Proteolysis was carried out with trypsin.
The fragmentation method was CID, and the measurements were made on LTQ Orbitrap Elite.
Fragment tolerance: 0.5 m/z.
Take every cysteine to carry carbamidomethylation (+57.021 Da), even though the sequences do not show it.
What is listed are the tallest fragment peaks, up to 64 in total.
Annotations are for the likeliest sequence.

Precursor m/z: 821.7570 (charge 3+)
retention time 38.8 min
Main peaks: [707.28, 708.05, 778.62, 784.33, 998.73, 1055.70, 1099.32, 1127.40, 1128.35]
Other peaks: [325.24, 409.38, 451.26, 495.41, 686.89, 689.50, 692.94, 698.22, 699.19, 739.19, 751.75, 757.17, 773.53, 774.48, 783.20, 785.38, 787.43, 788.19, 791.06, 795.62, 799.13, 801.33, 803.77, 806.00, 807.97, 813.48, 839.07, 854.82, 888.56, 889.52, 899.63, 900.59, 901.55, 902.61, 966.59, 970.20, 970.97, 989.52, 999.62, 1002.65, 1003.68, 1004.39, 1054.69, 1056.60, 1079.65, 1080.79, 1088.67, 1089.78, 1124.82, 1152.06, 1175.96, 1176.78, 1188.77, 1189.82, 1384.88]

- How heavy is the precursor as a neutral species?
  In daltons, 2462.249, from (m/z − 1.00728) × 3.

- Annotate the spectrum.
  774.48 y13^2, 839.07 y14^2 +E, 970.20 y16^2 +YV, 998.73 y17^2 +G, 1127.40 y20^2 +GSI, 1175.96 y21^2 +P, 784.33 y21^3, 787.43 b8, 757.17 b14^2, 1089.78 y19-H2O^2

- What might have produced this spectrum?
  1. LPGSIGYVEYAYAKQNNLAYTK [99%]

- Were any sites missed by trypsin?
  Missed cleavage count: 1; located after K14.

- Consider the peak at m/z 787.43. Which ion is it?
  m/z 787.43 is labelled b8, which refers to the first 8 residues (LPGSIGYV), charge 1+.